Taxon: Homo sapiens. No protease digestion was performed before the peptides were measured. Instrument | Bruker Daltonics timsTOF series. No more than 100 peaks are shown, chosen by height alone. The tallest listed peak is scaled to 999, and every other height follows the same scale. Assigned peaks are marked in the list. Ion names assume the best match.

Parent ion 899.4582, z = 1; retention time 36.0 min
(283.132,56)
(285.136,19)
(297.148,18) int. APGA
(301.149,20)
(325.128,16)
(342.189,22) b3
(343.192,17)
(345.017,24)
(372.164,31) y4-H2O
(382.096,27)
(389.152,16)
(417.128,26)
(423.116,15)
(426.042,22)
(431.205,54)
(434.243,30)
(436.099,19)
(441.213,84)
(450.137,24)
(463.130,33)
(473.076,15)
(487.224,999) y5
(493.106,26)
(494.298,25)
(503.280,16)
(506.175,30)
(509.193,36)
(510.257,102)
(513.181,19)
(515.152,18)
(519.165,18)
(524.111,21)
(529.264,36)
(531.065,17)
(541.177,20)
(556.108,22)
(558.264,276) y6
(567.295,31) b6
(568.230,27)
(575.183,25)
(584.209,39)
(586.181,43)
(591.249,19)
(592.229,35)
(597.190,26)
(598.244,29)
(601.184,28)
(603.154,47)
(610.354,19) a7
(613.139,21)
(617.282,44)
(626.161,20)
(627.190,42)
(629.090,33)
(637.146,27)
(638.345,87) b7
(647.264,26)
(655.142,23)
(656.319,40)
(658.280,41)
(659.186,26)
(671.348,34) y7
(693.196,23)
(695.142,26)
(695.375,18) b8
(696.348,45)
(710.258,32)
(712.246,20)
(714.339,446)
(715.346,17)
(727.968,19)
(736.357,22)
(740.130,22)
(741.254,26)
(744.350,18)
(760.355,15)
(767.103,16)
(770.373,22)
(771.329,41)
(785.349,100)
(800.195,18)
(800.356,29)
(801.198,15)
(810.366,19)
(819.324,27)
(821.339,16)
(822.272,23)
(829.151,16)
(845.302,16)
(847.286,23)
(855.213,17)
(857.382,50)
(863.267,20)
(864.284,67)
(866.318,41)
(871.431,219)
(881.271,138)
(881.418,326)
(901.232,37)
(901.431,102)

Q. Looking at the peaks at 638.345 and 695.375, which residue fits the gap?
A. The observed gap, 57.030, agrees with the residue mass of glycine (G), 57.021.

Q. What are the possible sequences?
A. EVLAPGAGW
Posterior probability: 99%

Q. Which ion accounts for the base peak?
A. At m/z 487.224 the ion is y5, which denotes the last 5 residues (PGAGW), charge 1+.

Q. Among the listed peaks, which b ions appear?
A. b3, b6, b7 and b8.